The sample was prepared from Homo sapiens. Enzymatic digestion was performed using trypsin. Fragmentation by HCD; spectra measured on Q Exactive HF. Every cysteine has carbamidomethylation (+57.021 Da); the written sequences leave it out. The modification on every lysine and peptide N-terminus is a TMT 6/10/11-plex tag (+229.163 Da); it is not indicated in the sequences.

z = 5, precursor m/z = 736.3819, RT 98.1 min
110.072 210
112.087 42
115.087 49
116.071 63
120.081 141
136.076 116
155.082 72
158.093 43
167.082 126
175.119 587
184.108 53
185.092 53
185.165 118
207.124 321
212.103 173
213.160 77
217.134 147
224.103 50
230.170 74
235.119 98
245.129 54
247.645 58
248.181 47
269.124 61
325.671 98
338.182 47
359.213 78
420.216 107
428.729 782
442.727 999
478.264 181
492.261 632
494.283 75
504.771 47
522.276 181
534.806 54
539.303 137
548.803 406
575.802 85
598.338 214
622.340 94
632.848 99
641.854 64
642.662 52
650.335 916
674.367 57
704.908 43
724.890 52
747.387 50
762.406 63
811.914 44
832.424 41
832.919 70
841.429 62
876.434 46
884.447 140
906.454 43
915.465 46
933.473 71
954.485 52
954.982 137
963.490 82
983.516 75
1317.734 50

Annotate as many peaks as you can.
y1 +R = 175.12, y3 +YR = 494.28, y3 2+ = 247.65, y8 2+ = 575.80, y13 2+ = 841.43, y15 2+ +PF = 963.49, y15 3+ = 642.66, b1 +E = 359.21, b2 +Y = 522.28, b3 +Q = 650.34, b4 +P = 747.39, b5 +H = 884.45, b5 2+ = 442.73, b6 +V = 983.52, b6 2+ = 492.26, b7 2+ +I = 548.80, b8 2+ +V = 598.34, b9 2+ +S = 641.85, y1-NH3 = 158.09, y13-H2O 2+ = 832.42, y13-NH3 2+ = 832.92, y14-NH3 2+ = 906.45, y15-H2O 2+ = 954.49, y15-NH3 2+ = 954.98, b9-H2O 2+ = 632.85, b12-H2O 2+ = 762.41, a3 = 622.34, GP internal = 155.08, PN-CO internal = 184.11, VI-CO internal = 185.17, PH-CO internal = 207.12, PN internal = 212.10, VI internal = 213.16, PF-CO internal = 217.13, PH internal = 235.12, PF internal = 245.13, GPN internal = 269.12, immonium H = 110.07, immonium R-NH3 = 112.09, immonium F = 120.08, immonium Y = 136.08, whole tag = 230.17

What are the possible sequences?
EYQPHVIVSTTGPNPFTTLTDRELEEYRR
Confidence: 99%

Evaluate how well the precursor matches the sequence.
m/z calculated: 736.3810. Resulting error: +1.2 ppm.

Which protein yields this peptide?
Alpha-adducin (ADD1, P35611), residues 549 to 577.